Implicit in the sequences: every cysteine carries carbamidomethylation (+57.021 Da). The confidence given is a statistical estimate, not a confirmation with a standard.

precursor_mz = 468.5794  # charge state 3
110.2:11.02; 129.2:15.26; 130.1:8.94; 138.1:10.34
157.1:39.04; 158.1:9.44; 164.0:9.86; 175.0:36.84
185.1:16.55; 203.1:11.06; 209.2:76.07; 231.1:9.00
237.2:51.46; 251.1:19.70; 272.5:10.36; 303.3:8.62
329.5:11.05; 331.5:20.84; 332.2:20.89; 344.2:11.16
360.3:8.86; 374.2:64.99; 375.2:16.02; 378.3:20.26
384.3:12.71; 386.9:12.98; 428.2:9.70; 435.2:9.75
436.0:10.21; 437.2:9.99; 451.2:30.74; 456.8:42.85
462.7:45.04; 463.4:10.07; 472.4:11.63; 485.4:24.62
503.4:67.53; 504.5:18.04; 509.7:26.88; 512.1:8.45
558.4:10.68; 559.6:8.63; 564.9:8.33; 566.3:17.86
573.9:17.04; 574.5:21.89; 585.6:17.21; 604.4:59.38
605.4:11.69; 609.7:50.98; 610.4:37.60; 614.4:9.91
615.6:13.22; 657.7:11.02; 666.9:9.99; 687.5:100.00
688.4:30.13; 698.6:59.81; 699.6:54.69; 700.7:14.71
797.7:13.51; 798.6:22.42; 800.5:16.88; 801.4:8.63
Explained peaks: 175.0 is y1 +R, 303.3 is y2 +Q, 374.2 is y3 +A, 503.4 is y4 +E, 604.4 is y5 +T, 666.9 is y12 2+, 129.2 is b2 +AG, 485.4 is b5 +RLS, 687.5 is b7 +SD, 344.2 is b7 2+, 800.5 is b8 +L, 451.2 is b9 2+ +T, 615.6 is b12 2+ +EAQ, 157.1 is y1-H2O, 462.7 is p-H2O 3+, 375.2 is y3 iso1, 504.5 is y4 iso1, 605.4 is y5 iso1, 688.4 is b7 iso1, 801.4 is b8 iso1
Putative peptide: AGRLSSDLTEAQR 0.99
Modifications: none
Chemical formula: C56H98N20O22
Bonds covered: 9 of 12
Organism: Methylorubrum extorquens
Order taken from the database: R3-S5, S6-D7

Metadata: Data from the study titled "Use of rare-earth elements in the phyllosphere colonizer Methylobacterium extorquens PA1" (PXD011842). The sample was prepared from Methylorubrum extorquens PA1. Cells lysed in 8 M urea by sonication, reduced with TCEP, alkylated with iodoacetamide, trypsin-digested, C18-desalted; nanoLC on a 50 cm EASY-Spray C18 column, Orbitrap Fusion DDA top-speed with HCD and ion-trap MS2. Sample conditions: strain: PA1; material: bacterial cells. The digesting enzyme was trypsin. The instrument was Orbitrap Fusion, and the fragmentation method was HCD. Expect fragment mass errors of up to 0.5 m/z.